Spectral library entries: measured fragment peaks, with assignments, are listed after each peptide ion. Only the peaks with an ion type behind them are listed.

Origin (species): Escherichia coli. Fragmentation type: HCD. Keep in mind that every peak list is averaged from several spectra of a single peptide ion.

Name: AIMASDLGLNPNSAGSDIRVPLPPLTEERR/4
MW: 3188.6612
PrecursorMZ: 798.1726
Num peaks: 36
228.136 5 LN internal
256.095 4 ASD-H2O internal
274.104 6 ASD internal
285.159 6 GLN internal
290.119 5 MAS internal
316.172 29 b3
331.222 8 y2
387.204 13 b4
405.146 13 MASD internal
499.278 26 y8++
525.986 10 y13+++
589.267 13 b6
604.345 8 y10++
735.404 100 y20+++
759.374 8 b8
773.417 50 y21+++
779.967 6 y13-NH3++
788.475 41 y13++
811.111 17 y22+++
830.120 62 y23+++
867.817 31 y24+++
900.491 10 y7
906.161 18 y25+++
918.015 12 y16++
935.171 33 y26+++
953.523 14 y17++
958.847 25 y27+++
1002.528 19 y28+++
1045.556 7 y19-NH3++
1054.072 9 y19++
1093.599 9 y9-NH3
1094.093 17 y20-NH3++
1102.604 48 y20++
1151.115 8 y21-NH3++
1159.628 18 y21++
1244.678 8 y23++
Estimated probability: 0.99

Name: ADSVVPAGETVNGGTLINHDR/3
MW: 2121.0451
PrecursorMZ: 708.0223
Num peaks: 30
159.113 9 SV-CO internal
169.098 11 PA internal
175.119 22 y1
187.072 16 b2
187.108 11 SV internal
226.119 13 PAG internal
256.093 36 b3-H2O
268.165 5 VPA internal
274.104 24 b3
345.177 12 a4
355.161 71 b4-H2O
373.172 29 b4
427.206 9 y3
454.229 7 b5-H2O
456.208 8 PAGET internal
541.247 22 y4
733.360 5 y14-NH3++
741.871 11 y14++
767.418 8 y6
816.907 9 y16-H2O++
817.405 24 y16-NH3++
825.914 100 y16++
868.460 5 y7
875.448 16 y17++
925.480 10 y8
982.506 27 y9
1096.550 47 y10
1195.621 16 y11
1296.667 15 y12
1482.731 8 y14
Estimated probability: 0.99